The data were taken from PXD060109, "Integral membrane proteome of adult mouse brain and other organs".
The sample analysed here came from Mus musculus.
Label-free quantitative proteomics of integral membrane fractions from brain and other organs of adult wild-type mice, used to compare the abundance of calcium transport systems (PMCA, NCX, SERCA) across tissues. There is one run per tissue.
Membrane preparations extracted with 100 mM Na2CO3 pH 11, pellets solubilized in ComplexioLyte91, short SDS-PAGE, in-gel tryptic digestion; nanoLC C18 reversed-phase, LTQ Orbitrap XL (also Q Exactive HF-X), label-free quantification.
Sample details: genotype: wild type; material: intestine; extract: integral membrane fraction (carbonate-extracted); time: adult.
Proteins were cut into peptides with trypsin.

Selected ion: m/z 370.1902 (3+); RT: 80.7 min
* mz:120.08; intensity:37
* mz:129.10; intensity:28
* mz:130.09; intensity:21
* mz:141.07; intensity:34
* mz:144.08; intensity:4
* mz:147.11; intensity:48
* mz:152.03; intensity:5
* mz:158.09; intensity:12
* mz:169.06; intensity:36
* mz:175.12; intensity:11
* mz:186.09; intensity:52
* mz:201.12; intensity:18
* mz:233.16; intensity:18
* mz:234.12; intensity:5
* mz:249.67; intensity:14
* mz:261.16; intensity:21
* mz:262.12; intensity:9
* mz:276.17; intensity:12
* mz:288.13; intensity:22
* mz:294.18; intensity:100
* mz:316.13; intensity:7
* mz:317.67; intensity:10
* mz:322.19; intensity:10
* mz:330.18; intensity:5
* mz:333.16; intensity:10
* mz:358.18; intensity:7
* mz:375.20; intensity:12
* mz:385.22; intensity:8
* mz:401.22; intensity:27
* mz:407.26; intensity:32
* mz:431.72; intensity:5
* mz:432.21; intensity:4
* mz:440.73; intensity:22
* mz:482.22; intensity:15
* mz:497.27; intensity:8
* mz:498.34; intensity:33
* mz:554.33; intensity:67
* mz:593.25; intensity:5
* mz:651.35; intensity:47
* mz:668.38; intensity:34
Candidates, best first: {"DLRLEC(cam)FR": "very high, 99%"}
Modified residues: carbamidomethylation on C6
Calculated mass: 1107.5495 Da
Mass error: -0.7 ppm
Backbone bonds with an ion: 6 of 7
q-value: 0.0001
Organism: Mus musculus
Stretches of unproven order: L4-E5
Peak labels: immonium F = 120.08, y1-17 = 158.09, y1 = 175.12, a2 = 201.12, y2 = 322.19, b3 = 385.22, y6-18^2 = 431.72, y6-17^2 = 432.21, y6^2 = 440.73, y3 = 482.22, y7^2 = 497.27, y4-18 = 593.25